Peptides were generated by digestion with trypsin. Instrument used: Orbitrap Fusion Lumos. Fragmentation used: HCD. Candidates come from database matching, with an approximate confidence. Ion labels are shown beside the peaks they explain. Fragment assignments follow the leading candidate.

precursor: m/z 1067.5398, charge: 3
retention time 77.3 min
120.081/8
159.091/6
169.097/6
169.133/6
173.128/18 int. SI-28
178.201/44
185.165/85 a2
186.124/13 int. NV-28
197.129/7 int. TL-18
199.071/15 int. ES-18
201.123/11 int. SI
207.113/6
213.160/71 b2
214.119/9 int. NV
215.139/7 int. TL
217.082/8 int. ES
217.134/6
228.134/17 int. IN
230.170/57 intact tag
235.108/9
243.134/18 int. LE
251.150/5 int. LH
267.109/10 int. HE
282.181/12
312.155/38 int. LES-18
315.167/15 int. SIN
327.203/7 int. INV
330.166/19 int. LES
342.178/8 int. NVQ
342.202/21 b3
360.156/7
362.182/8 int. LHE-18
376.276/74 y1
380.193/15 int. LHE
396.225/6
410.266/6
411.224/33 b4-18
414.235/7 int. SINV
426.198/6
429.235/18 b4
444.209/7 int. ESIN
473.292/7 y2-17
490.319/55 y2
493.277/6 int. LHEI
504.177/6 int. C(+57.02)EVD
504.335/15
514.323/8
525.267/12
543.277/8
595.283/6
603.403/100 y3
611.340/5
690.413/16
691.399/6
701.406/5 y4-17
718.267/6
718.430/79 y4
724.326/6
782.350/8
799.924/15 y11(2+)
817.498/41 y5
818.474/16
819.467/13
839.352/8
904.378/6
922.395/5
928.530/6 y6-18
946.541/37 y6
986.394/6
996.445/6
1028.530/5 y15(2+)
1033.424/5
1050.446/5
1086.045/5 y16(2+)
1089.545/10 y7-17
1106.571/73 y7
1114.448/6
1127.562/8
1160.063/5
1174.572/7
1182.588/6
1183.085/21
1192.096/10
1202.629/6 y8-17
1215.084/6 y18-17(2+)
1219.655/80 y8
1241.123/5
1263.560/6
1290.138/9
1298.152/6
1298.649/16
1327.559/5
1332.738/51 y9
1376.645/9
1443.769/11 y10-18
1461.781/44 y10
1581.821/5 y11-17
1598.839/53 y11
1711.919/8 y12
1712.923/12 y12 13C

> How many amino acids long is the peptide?
25 residues in total.

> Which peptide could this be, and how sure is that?
VLESINVQM(+15.99)DENTLHEILC(+57.02)EVDLNK(+229.16)
Estimated probability: 0.99
Competing matches: none found

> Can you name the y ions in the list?
y1, y2, y3, y4, y5, y6, y7, y8, y9, y10, y11, y12, y15 and y16.